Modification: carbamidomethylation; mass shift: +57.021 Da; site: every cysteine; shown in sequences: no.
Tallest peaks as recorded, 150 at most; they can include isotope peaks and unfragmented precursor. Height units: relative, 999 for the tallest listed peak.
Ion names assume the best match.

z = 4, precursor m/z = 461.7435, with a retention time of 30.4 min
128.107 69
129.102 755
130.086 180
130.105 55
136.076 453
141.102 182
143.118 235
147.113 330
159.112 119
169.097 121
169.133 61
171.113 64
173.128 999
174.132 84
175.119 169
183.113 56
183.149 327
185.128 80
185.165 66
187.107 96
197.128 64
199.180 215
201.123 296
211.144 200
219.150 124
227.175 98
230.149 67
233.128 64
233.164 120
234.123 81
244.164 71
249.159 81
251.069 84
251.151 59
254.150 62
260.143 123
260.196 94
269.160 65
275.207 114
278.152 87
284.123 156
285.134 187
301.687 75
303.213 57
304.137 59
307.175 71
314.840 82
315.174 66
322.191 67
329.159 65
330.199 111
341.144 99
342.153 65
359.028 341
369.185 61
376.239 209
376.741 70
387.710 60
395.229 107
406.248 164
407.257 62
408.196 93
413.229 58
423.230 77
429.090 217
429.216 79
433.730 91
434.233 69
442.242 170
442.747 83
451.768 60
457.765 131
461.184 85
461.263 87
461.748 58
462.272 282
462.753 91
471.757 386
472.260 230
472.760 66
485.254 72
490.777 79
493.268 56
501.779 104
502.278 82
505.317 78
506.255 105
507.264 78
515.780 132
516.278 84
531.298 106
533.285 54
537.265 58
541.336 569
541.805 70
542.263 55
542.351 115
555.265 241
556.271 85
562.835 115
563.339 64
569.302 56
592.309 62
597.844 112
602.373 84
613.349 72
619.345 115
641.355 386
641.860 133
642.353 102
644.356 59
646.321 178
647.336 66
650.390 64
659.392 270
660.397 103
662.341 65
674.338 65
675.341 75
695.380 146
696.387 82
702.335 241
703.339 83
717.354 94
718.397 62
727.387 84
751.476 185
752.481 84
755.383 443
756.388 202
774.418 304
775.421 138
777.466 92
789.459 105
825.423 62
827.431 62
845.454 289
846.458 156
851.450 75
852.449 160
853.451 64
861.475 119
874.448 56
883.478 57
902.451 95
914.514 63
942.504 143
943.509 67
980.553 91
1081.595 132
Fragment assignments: y1-H2O (129.102), y1-NH3 (130.086), y1-H2O iso1 (130.105), y1 (147.113), a2 (173.128), a2 iso1 (174.132), b2-H2O (183.113), b2 (201.123), b4-H2O(2+) (234.123), int GPV (254.150), y2 (275.207), int PAD (284.123), y5(2+) (301.687), y9(3+) (314.840), y9(3+) iso1 (315.174), y6(2+) (330.199), int PADG (341.144), int FHG (342.153), y7(2+) (387.710), y3 (406.248), int HGVN (408.196), y8(2+) (423.230), y9(2+) (471.757), y9(2+) iso1 (472.260), y9(2+) iso2 (472.760), b4 (485.254), y4 (505.317), int PADGPV (537.265), y5 (602.373), y6 (659.392), y6 iso1 (660.397), a7 (727.387), b7 (755.383), b7 iso1 (756.388), y7 (774.418), y7 iso1 (775.421), y8 (845.454), y8 iso1 (846.458), b8 (902.451), y9 (942.504), y9 iso1 (943.509)
Possible sequences:
1. SIFHGVNFPADGPVMKK (99%)
PTMs: none | Elemental formula: C85H130N22O22S | Theoretical neutral mass: 1842.9451 Da | Intensity explained: 37% | Bond coverage: 12 of 16 | Order taken from the database: S1-I2, F3-H4, G5-N7

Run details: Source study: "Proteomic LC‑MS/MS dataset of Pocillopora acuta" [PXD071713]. Sample organism: Pocillopora acuta. Experimental condition: material: whole larvae (pool of 10); time: stage 4 settler. Protein cleavage by trypsin. Acquisition: HCD on Q Exactive HF.